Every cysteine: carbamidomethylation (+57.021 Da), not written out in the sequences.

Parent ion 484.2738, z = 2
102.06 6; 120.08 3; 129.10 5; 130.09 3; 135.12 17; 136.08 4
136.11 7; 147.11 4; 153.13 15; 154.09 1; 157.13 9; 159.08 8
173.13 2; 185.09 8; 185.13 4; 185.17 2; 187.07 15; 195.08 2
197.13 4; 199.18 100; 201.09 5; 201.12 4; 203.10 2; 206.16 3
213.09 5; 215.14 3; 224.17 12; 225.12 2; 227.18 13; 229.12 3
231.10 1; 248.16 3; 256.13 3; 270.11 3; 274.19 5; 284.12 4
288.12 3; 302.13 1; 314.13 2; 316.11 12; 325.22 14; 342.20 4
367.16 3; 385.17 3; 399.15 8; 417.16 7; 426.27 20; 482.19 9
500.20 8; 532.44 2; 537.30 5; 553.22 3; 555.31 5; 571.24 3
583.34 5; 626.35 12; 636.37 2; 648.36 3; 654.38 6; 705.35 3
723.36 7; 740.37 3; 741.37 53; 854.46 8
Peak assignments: 102.06 (imm. E), 135.12 (y1-H2O), 136.11 (y1-NH3), 153.13 (y1), 159.08 (internal DA-CO), 185.09 (internal TT-H2O), 187.07 (internal DA), 199.18 (a2), 201.09 (internal AE), 201.12 (internal ID-CO), 203.10 (internal TT), 206.16 (y2-H2O), 213.09 (internal ET-H2O), 224.17 (y2), 227.18 (b2), 229.12 (internal ID), 231.10 (internal ET), 284.12 (internal AET-H2O), 302.13 (internal AET), 316.11 (internal DAE), 325.22 (y3), 342.20 (b3), 417.16 (internal DAET), 426.27 (y4), 537.30 (y5-H2O), 555.31 (y5), 626.35 (y6), 723.36 (y7-H2O), 741.37 (y7), 854.46 (y8)
Sequence: LIDAETTAK[Label:13C(6)]
Confidence in the match: high, 99%
Formula: C35[13C]6H72N10O16 | Calculated monoisotopic mass: 966.5329 Da | Mass error: +0.1 ppm | Intensity explained: 76% | Bond coverage: 8 of 8 | Source protein: Triokinase/FMN cyclase (Tkfc, Q8VC30) | Species: Mus musculus | Precursor neutral mass: 966.533 Da

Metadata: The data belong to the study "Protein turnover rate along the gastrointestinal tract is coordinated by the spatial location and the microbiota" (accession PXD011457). The sample derives from Mus musculus. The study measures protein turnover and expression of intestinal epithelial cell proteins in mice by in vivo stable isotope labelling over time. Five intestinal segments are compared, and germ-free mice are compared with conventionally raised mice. The sample: treatment: germ-free. Digested with trypsin. The spectra were recorded with HCD fragmentation.